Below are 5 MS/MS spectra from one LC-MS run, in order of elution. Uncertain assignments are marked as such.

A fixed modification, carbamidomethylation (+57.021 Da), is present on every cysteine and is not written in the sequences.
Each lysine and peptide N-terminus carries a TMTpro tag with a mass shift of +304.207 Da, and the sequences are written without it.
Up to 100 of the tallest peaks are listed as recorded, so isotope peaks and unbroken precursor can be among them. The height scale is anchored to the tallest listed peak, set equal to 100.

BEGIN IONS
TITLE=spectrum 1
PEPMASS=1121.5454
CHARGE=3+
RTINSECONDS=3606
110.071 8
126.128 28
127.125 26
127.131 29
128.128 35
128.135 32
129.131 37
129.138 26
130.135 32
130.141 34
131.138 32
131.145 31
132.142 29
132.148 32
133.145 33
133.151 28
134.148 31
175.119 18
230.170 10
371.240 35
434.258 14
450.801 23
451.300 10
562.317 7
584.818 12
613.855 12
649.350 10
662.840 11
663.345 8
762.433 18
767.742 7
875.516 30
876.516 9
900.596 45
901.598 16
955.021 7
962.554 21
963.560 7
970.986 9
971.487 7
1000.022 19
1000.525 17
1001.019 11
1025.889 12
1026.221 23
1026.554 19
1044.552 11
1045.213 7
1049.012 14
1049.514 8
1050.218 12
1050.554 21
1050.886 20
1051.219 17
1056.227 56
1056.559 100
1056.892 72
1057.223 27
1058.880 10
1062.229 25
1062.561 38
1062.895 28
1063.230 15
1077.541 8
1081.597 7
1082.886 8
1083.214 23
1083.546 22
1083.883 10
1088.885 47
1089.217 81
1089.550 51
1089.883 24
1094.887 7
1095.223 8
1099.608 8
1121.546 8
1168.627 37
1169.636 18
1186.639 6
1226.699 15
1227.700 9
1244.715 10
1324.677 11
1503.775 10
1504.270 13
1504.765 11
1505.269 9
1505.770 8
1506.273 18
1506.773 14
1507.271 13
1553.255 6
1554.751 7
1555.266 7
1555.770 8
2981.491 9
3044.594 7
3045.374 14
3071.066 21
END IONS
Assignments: 1089.217 (prec-H3PO4+++ isotope); 1089.550 (prec-H3PO4+++ 2nd isotope); 1088.885 (prec-H3PO4+++); 900.596 (y_5+); 1168.627 (b_9-H3PO4+); 129.131 (tag reporter); 371.240 (y_3+); 128.128 (tag reporter); 130.141 (tag reporter); 133.145 (tag reporter); 131.138 (tag reporter); 132.148 (tag reporter); 130.135 (tag reporter); 128.135 (tag reporter); 131.145 (tag reporter); 134.148 (tag reporter); 875.516 (b_6+); 132.142 (tag reporter); 127.131 (tag reporter); 133.151 (tag reporter); 126.128 (tag reporter); 129.138 (tag reporter); 127.125 (tag reporter); 1089.883 (prec-H3PO4+++ 3rd isotope); 450.801 (y_5++); 962.554 (b_7+); 1000.022 (y_16-H3PO4++); 175.119 (y_1+); 762.433 (b_5+); 1169.636 (b_9-H3PO4+ isotope); 1000.525 (y_16-H3PO4++ isotope); 901.598 (y_5+ isotope); 1226.699 (y_8-H3PO4+); 434.258 (b_1+); 1049.012 (y_16++); 613.855 (y_8-H3PO4++); 584.818 (b_9-H3PO4++); 662.840 (y_8++); 1324.677 (y_8+); 1001.019 (y_16-H3PO4++ 2nd isotope); 451.300 (y_5++ isotope); 649.350 (b_4+); 970.986 (b_17-H3PO4++); 1227.700 (y_8-H3PO4+ isotope); 876.516 (b_6+ isotope); 1049.514 (y_16++ isotope); 663.345 (y_8++ isotope); 110.071 (imm. H); 1099.608 (b_8+); 1121.546 (prec+++); 963.560 (b_7+ isotope); 971.487 (b_17-H3PO4++ isotope); 562.317 (b_3+); 1081.597 (b_8-H2O+)
Peptide: EGASLLSHS[+79.9663]PGTSSQSQPCS[+79.9663]PKPVR (very strong, 98%)

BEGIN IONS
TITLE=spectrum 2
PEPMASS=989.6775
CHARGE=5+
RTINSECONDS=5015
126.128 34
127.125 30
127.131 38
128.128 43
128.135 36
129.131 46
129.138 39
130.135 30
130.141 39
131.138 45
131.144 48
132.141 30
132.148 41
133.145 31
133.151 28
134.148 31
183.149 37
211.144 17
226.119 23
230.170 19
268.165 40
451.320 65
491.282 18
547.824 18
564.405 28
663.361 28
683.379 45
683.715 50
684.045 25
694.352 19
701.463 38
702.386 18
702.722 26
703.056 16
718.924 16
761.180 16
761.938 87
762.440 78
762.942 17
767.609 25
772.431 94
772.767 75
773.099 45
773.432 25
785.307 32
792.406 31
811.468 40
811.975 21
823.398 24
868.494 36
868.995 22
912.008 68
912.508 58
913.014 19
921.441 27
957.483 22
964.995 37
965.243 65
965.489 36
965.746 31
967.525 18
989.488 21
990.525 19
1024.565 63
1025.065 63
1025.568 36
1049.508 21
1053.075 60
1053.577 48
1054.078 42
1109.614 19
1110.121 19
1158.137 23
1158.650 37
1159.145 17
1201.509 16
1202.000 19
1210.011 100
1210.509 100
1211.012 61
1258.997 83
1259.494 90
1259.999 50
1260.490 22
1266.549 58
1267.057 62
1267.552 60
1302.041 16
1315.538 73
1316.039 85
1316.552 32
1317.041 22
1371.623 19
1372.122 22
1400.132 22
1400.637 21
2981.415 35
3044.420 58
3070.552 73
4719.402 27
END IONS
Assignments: 1210.509 (b_20-H3PO4++ isotope); 1210.011 (b_20-H3PO4++); 772.431 (y_18+++); 1259.494 (b_20++ isotope); 761.938 (y_10++); 1316.039 (b_21++ isotope); 1258.997 (b_20++); 762.440 (y_10++ isotope); 772.767 (y_18+++ isotope); 1315.538 (b_21++); 912.008 (y_13++); 451.320 (y_1+); 1025.065 (y_15++ isotope); 1024.565 (y_15++); 1267.057 (b_21-H3PO4++ isotope); 1211.012 (b_20-H3PO4++ 2nd isotope); 1267.552 (b_21-H3PO4++ 2nd isotope); 1053.075 (y_16++); 912.508 (y_13++ isotope); 1266.549 (b_21-H3PO4++); 1259.999 (b_20++ 2nd isotope); 683.715 (y_15+++ isotope); 131.144 (tag reporter); 1053.577 (y_16++ isotope); 129.131 (tag reporter); 131.138 (tag reporter); 683.379 (y_15+++); 773.099 (y_18+++ 2nd isotope); 128.128 (tag reporter); 1054.078 (y_16++ 2nd isotope); 132.148 (tag reporter); 811.468 (y_11++); 268.165 (int PLG); 129.138 (tag reporter); 130.141 (tag reporter); 127.131 (tag reporter); 701.463 (y_3+); 183.149 (int IP-CO); 868.494 (y_12++); 1025.568 (y_15++ 2nd isotope); 128.135 (tag reporter); 126.128 (tag reporter); 1316.552 (b_21++ 2nd isotope); 134.148 (tag reporter); 792.406 (b_5+); 133.145 (tag reporter); 127.125 (tag reporter); 130.135 (tag reporter); 132.141 (tag reporter); 663.361 (b_4+); 133.151 (tag reporter); 564.405 (y_2+); 921.441 (b_6+); 702.722 (y_16+++ isotope); 773.432 (y_18+++ 3rd isotope); 684.045 (y_15+++ 2nd isotope); 1158.137 (y_18++); 226.119 (int PQ); 868.995 (y_12++ isotope); 1260.490 (b_20++ 3rd isotope); 1400.132 (b_24-H3PO4++); 1372.122 (b_23-H3PO4++ isotope); 811.975 (y_11++ isotope); 1400.637 (b_24-H3PO4++ isotope); 1049.508 (b_7+); 1110.121 (y_17++ isotope); 1109.614 (y_17++); 1371.623 (b_23-H3PO4++); 913.014 (y_13++ 2nd isotope); 702.386 (y_16+++); 547.824 (y_6++); 967.525 (y_14-NH3++); 762.942 (y_10++ 2nd isotope); 211.144 (int IP); 703.056 (y_16+++ 2nd isotope)
Peptide: GATEEEQQDSGS[+79.9663]EPRGDEDDIPLGPQSNVSLLDQHQHLK (weak, 50%) or GATEEEQQDS[+79.9663]GSEPRGDEDDIPLGPQSNVSLLDQHQHLK (weak, 50%)
The peaks do not settle the modification site.

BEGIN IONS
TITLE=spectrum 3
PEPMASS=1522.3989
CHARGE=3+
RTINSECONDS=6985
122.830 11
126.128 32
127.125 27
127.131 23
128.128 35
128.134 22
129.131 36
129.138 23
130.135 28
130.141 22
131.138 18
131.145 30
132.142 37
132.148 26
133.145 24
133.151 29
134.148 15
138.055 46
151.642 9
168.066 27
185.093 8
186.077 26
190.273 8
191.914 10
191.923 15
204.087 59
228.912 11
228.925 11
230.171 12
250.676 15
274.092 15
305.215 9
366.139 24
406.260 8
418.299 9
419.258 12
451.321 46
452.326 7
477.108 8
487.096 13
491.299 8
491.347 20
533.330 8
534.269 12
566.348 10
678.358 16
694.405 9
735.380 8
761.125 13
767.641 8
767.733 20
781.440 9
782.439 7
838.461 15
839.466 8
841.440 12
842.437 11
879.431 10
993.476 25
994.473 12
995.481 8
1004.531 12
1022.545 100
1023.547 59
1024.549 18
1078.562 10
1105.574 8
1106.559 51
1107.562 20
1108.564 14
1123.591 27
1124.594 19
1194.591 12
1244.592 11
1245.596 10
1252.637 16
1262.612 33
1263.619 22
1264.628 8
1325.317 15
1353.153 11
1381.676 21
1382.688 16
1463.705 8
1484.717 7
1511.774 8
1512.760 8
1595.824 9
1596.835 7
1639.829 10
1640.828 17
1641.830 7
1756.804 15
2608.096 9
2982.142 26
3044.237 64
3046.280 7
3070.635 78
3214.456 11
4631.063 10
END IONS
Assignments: 1022.545 (y_7+); 1023.547 (y_7+ isotope); 1106.559 (b_8+); 451.321 (y_1+); 132.142 (tag reporter); 129.131 (tag reporter); 128.128 (tag reporter); 1262.612 (b_10-H3PO4+); 126.128 (tag reporter); 131.145 (tag reporter); 133.151 (tag reporter); 130.135 (tag reporter); 1123.591 (y_8+); 127.125 (tag reporter); 132.148 (tag reporter); 993.476 (b_7+); 133.145 (tag reporter); 127.131 (tag reporter); 129.138 (tag reporter); 130.141 (tag reporter); 128.134 (tag reporter); 1263.619 (b_10-H3PO4+ isotope); 1381.676 (y_10+); 1107.562 (b_8+ isotope); 1124.594 (y_8+ isotope); 1024.549 (y_7+ 2nd isotope); 131.138 (tag reporter); 1382.688 (y_10+ isotope); 1252.637 (y_9+); 678.358 (b_3+); 134.148 (tag reporter); 838.461 (y_5+); 1108.564 (b_8+ 2nd isotope); 994.473 (b_7+ isotope); 419.258 (b_1+); 1004.531 (y_7-H2O+); 566.348 (y_2+); 1078.562 (a_8+); 879.431 (b_6+); 1595.824 (y_12+); 305.215 (tag ion); 781.440 (y_4+); 694.405 (y_3+); 839.466 (y_5+ isotope); 735.380 (b_4+); 1264.628 (b_10-H3PO4+ 2nd isotope); 1105.574 (y_8-H2O+); 995.481 (b_7+ 2nd isotope); 452.326 (y_1+ isotope); 782.439 (y_4+ isotope); 1596.835 (y_12+ isotope)
Peptide: NQMGGSNISS[+79.9663]PGLQPSTQLSNLGSTETLEETPSGSQDK (weak, 60%) or NQMGGSNISSPGLQPSTQLS[+79.9663]NLGSTETLEETPSGSQDK (very weak, 10%) or NQMGGSNISSPGLQPSTQLSNLGS[+79.9663]TETLEETPSGSQDK (very weak, 10%) or NQMGGSNISSPGLQPS[+79.9663]TQLSNLGSTETLEETPSGSQDK (very weak, 10%)
The peaks do not settle the modification site.

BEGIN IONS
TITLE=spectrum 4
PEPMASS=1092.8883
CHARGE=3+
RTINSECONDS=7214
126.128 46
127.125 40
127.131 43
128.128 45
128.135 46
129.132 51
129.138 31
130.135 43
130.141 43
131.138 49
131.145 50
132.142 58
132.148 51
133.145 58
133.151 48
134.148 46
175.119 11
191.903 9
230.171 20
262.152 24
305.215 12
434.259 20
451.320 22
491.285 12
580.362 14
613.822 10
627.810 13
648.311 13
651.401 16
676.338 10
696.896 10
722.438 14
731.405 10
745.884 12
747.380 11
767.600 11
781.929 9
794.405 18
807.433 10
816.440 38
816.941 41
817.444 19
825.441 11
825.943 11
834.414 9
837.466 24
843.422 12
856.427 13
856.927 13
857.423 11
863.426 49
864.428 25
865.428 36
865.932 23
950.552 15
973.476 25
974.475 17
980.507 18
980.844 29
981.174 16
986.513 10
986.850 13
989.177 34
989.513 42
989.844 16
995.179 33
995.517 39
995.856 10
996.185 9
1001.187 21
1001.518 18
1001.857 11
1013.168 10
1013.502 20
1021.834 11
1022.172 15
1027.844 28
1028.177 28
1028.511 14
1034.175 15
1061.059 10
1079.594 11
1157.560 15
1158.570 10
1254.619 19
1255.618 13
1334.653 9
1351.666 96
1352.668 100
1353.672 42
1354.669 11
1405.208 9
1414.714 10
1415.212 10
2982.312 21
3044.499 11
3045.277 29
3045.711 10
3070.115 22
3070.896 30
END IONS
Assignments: 132.142 (tag reporter); 133.145 (tag reporter); 129.132 (tag reporter); 132.148 (tag reporter); 131.145 (tag reporter); 131.138 (tag reporter); 133.151 (tag reporter); 128.135 (tag reporter); 134.148 (tag reporter); 126.128 (tag reporter); 128.128 (tag reporter); 130.135 (tag reporter); 130.141 (tag reporter); 127.131 (tag reporter); 127.125 (tag reporter); 129.138 (tag reporter); 837.466 (y_5+); 451.320 (y_1+); 651.401 (y_3+); 950.552 (y_6+); 722.438 (y_4+); 580.362 (y_2+); 843.422 (b_14-H3PO4++); 305.215 (tag ion); 1079.594 (y_7+); 613.822 (b_9-H3PO4++)
Peptide: VVSHDDSLS[+79.9663]PSSSTLSTLELDAAEK (weak, 55%) or VVS[+79.9663]HDDSLSPSSSTLSTLELDAAEK (very weak, 25%) or VVSHDDS[+79.9663]LSPSSSTLSTLELDAAEK (very weak, 5%)
The peaks do not settle the modification site.

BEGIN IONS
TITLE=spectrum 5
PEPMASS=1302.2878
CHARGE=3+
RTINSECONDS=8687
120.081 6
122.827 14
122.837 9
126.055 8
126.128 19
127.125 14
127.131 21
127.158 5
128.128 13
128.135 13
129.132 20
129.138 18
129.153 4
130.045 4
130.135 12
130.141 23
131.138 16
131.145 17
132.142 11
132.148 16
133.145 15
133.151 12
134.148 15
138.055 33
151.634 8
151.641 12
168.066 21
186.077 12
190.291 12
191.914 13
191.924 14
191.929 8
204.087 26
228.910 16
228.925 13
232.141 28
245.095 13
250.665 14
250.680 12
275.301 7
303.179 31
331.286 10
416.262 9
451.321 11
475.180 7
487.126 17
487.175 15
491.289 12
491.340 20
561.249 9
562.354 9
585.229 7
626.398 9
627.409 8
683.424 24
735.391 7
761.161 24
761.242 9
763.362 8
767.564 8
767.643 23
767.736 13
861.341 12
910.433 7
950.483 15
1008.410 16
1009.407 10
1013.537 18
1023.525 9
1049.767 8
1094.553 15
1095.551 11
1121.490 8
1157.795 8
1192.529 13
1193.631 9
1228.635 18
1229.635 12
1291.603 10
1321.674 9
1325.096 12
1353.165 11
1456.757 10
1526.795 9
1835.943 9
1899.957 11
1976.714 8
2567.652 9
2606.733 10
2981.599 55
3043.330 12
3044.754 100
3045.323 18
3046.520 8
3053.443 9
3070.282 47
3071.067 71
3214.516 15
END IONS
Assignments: 303.179 (y_3+); 232.141 (y_2+); 683.424 (y_7+); 130.141 (tag reporter); 127.131 (tag reporter); 129.132 (tag reporter); 126.128 (tag reporter); 1228.635 (y_12+); 129.138 (tag reporter); 1013.537 (y_10+); 131.145 (tag reporter); 132.148 (tag reporter); 131.138 (tag reporter); 1008.410 (b_5+); 1094.553 (b_7-H3PO4+); 133.145 (tag reporter); 134.148 (tag reporter); 127.125 (tag reporter); 128.128 (tag reporter); 1192.529 (b_7+); 128.135 (tag reporter); 133.151 (tag reporter); 130.135 (tag reporter); 861.341 (b_4+); 1229.635 (y_12+ isotope); 1095.551 (b_7-H3PO4+ isotope); 132.142 (tag reporter); 1291.603 (b_8+); 1009.407 (b_5+ isotope); 1193.631 (b_8-H3PO4+); 1023.525 (b_6-H3PO4+); 1321.674 (b_9-H3PO4+); 626.398 (y_6+); 1526.795 (y_15+); 416.262 (y_4+); 1121.490 (b_6+); 763.362 (b_4-H3PO4+); 910.433 (b_5-H3PO4+); 120.081 (imm. F)
Peptide: S[+79.9663]MEEFLAVQGSSQDLPM[+15.9949]QANLSQSNEGPLLAGR (strong, 90%)

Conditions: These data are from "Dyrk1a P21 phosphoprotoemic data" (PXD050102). The sample is from Mus musculus. The study characterises knock-in mice carrying a human autism-linked Dyrk1a frameshift mutation (I48K) and tests whether early chronic lithium treatment rescues their phenotypes. Whole-brain phospho-proteomes were compared between wild-type and mutant mice, vehicle- or lithium-treated, at postnatal day 21. Only two fraction runs are deposited, so each run likely holds several conditions. Conditions of this sample: material: whole brain; time: postnatal day 21; extract: phosphopeptide immunoaffinity enrichment. Digestion was done with trypsin. The peptide ions were fragmented by HCD; the mass spectrometer was Orbitrap Fusion.